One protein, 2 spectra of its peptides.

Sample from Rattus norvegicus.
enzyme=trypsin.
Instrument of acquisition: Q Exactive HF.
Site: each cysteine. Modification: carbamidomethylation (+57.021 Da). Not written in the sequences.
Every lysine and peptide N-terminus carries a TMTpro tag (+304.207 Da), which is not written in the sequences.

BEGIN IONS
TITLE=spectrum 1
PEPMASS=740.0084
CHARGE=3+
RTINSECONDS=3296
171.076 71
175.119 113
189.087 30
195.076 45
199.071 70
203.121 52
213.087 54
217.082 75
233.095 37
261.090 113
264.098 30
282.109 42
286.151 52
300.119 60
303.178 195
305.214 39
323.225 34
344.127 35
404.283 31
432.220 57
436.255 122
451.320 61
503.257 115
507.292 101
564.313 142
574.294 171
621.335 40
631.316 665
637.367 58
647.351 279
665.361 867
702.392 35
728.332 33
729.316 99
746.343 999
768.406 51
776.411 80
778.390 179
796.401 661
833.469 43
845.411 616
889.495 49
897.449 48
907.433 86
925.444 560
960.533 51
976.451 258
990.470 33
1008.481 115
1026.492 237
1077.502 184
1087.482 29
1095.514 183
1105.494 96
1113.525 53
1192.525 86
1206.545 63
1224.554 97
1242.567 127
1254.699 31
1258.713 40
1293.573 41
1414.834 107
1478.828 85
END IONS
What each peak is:
y1: 175.119
y2: 303.178
y3: 432.220
y4: 503.257
y5: 574.294
y6: 631.316
y7: 746.343
y8: 845.411
y9: 976.451
y10: 1105.494
y11: 1192.525
y12: 1293.573
b1: 436.255
b2: 507.292
b3: 564.313
b4: 665.361
b5: 796.401
b6: 925.444
b7: 1026.492
b8: 1113.525
b9: 1242.567
y2-NH3: 286.151
y7-H2O: 728.332
y7-NH3: 729.316
y10-H2O: 1087.482
b4-H2O: 647.351
b5-H2O: 778.390
b6-H2O: 907.433
b7-H2O: 1008.481
b8-H2O: 1095.514
b9-H2O: 1224.554
a4: 637.367
a5: 768.406
a6: 897.449
int TS-H2O: 171.076
int TS: 189.087
int SE-H2O: 199.071
int SE: 217.082
int TM: 233.095
int ME: 261.090
tag ion: 305.214
What it could be:
- MAGTMETSEMVN(+0.98)GAAEQR - 99%

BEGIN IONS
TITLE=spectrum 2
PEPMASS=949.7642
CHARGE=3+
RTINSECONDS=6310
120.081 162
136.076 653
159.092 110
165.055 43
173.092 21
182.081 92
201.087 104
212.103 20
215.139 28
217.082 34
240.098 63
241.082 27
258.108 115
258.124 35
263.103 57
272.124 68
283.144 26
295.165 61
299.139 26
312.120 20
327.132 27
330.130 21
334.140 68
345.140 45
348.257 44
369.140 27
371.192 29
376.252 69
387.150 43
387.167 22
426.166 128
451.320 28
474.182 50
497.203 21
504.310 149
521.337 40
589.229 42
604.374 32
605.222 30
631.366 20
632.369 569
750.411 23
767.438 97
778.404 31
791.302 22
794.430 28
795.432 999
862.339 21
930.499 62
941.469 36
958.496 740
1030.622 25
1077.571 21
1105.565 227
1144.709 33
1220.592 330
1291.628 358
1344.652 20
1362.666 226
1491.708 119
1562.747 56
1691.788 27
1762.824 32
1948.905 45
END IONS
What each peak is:
y1: 182.081
y2: 295.165
b1: 376.252
b2: 504.310
b3: 632.369
b4: 795.432
b5: 958.496
b6: 1105.565
b7: 1220.592
b8: 1291.628
b9: 1362.666
b10: 1491.708
b11: 1562.747
b12: 1691.788
b13: 1762.824
b14: 1948.905
b4-NH3: 778.404
b5-NH3: 941.469
b9-H2O: 1344.652
a1: 348.257
a3: 604.374
a4: 767.438
a5: 930.499
a6: 1077.571
int AE-CO: 173.092
int AE: 201.087
int SE: 217.082
int EQ-H2O: 240.098
int EQ: 258.108
int AW: 258.124
int FD: 263.103
int AAE: 272.124
int YY-CO: 299.139
int EAE-H2O: 312.120
int YY: 327.132
int EAE: 330.130
int FDA: 334.140
int SEQ: 345.140
int EQE-H2O: 369.140
int QEL: 371.192
int EQE: 387.150
int EAW: 387.167
int YFD: 426.166
int SEQE: 474.182
int YFDA: 497.203
int YYFD: 589.229
Imm-F: 120.081
Imm-Y: 136.076
Imm-W: 159.092
What it could be:
- AQQYYFDAAEAEAWMSEQELY - 99%

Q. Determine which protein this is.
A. Spectrin beta chain (Sptbn1, A6JQC5).